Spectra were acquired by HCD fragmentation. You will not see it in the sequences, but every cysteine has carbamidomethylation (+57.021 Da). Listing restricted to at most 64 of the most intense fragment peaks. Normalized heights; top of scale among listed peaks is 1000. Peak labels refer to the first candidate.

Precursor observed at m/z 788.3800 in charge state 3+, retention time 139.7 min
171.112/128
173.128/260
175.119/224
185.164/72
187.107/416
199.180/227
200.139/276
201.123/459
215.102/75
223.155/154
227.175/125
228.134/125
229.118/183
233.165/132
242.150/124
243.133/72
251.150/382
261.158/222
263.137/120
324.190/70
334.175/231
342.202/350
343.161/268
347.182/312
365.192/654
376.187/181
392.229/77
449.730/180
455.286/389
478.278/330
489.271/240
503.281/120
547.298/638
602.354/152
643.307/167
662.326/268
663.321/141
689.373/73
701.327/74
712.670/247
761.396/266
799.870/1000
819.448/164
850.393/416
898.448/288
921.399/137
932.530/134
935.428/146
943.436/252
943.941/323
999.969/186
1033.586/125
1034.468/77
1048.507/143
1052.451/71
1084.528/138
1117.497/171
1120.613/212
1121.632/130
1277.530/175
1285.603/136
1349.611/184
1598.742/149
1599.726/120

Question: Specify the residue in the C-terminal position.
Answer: It is phenylalanine (F).

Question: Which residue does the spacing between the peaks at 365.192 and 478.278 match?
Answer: The difference is 113.086, which corresponds to leucine or isoleucine (L/I), residue mass 113.084.

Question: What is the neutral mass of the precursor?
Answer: The expression (m/z − 1.00728) × 3 evaluates to 2362.118 Da.

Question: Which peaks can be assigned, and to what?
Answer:
- 263.14: y2
- 547.30: y4
- 662.33: y5
- 761.40: y6
- 898.45: y7
- 449.73: y7(2+)
- 1084.53: y8
- 1285.60: y11
- 643.31: y11(2+)
- 1598.74: y14
- 799.87: y14(2+)
- 850.39: y15(2+)
- 943.44: y16(2+)
- 999.97: y17(2+)
- 712.67: y18(3+)
- 228.13: b2
- 365.19: b3
- 478.28: b4
- 347.18: b3-H2O
- 200.14: a2
- 187.11: internal VD-CO
- 215.10: internal VD
- 223.16: internal IH-CO
- 251.15: internal IH
- 343.16: internal VDQ
- 943.94: y16(2+) isotope

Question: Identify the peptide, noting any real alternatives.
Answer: NIHLWTPTDGGSWHVDQRPF
Conf.: very high, 99%